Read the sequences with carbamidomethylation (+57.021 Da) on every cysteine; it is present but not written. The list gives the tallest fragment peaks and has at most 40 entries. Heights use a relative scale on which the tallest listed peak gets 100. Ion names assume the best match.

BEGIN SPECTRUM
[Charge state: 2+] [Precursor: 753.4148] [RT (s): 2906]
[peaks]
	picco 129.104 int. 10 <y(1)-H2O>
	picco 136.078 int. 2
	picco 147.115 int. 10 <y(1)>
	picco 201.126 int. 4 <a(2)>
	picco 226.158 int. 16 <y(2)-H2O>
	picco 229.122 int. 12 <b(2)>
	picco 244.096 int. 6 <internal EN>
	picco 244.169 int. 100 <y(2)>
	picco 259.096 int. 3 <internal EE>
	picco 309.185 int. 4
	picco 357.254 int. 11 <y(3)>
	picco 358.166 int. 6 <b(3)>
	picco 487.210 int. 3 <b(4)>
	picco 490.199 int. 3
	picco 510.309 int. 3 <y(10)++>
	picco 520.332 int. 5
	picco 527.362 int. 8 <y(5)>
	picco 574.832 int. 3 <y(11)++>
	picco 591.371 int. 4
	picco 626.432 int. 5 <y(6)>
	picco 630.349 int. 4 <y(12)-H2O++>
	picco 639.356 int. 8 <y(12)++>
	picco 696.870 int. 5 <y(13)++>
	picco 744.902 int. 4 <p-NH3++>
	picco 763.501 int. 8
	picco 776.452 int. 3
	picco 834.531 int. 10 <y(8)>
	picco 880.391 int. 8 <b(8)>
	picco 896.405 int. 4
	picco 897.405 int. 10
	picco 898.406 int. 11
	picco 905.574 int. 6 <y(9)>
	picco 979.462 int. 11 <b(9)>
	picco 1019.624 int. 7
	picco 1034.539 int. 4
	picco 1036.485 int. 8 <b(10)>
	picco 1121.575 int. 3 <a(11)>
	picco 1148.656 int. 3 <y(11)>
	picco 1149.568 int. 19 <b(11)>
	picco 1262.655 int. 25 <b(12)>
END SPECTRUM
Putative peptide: LDEENAAHVGIIPK (99%)
PTMs: none; Formula: C66H108N18O22; Monoisotopic mass: 1504.7886 Da; Share of listed intensity explained: 83%; Bond coverage: 12 of 13; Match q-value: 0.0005; Organism: Brochothrix thermosphacta; Observed mass: 1504.815 Da; Peptide ends: one end was not made by the enzyme; Residues whose order the peaks leave open: A7-H8

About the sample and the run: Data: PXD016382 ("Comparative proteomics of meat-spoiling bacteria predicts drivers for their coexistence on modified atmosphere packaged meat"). Sample details: material: bacterial cells; medium: meat simulation medium; time: exponential growth phase. Cleavage enzyme: trypsin. These are HCD spectra acquired on Q Exactive HF-X.